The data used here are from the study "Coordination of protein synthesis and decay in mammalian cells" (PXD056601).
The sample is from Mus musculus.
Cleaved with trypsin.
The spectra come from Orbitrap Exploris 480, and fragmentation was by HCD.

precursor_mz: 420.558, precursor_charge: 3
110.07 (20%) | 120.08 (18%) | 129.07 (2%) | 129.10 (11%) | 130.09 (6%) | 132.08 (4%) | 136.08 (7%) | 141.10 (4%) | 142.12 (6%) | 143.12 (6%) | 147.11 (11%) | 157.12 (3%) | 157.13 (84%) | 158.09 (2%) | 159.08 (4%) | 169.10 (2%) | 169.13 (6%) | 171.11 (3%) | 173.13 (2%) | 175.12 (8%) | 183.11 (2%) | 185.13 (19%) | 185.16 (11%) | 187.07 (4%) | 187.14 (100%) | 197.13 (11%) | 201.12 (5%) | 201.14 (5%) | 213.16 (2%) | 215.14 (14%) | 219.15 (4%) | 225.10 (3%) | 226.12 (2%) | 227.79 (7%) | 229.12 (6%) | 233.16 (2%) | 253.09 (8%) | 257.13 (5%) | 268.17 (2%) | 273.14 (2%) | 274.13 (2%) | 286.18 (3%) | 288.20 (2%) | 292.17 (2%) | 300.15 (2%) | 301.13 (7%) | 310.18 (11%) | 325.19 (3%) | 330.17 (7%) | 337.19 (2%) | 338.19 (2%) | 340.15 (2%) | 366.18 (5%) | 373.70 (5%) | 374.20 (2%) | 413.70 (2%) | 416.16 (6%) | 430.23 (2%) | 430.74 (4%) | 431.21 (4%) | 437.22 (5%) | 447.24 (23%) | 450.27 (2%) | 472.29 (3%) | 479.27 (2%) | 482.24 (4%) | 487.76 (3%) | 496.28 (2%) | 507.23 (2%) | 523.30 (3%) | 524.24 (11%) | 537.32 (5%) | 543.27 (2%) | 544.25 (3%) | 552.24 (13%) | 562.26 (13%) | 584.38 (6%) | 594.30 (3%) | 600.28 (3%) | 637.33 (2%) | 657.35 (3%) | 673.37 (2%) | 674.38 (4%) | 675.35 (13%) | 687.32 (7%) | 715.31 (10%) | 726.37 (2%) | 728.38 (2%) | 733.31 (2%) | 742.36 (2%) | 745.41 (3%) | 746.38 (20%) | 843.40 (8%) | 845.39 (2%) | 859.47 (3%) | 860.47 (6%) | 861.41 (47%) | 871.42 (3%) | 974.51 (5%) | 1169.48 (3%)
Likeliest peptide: ALTLDALDHYK (99%)
Modifications: none
Elemental formula: C57H90N14O18
Share of listed intensity explained: 68%
Bonds covered: 9 of 10
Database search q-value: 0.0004
From protein: Inverted formin-2 (Inf2, Q0GNC1)
Location: 159-169
Protein's organism: Mus musculus
Measured neutral mass: 1258.652 Da
Peptide ends: one end was not made by the enzyme
Fragment annotation:
- 147.11: y1+
- 310.18: y2+
- 447.24: y3+
- 562.26: y4+
- 675.35: y5+
- 746.38: y6+
- 373.70: y6++
- 861.41: y7+
- 431.21: y7++
- 974.51: y8+
- 487.76: y8++
- 185.13: b2+
- 286.18: b3+
- 129.10: y1-H2O+
- 130.09: y1-NH3+
- 292.17: y2-H2O+
- 544.25: y4-H2O+
- 657.35: y5-H2O+
- 728.38: y6-H2O+
- 843.40: y7-H2O+
- 268.17: b3-H2O+
- 496.28: b5-H2O+
- 157.13: a2+
- 159.08: int DA-CO
- 187.07: int DA
- 187.14: int LT-CO
- 197.13: int LT-H2O
- 201.12: int LD-CO
- 215.14: int LT
- 225.10: int DH-CO
- 229.12: int LD
- 253.09: int DH
- 273.14: int HY-CO
- 301.13: int HY
- 330.17: int TLD
- 366.18: int LDH
- 416.16: int DHY
- 437.22: int ALDH
- 110.07: H immonium
- 136.08: Y immonium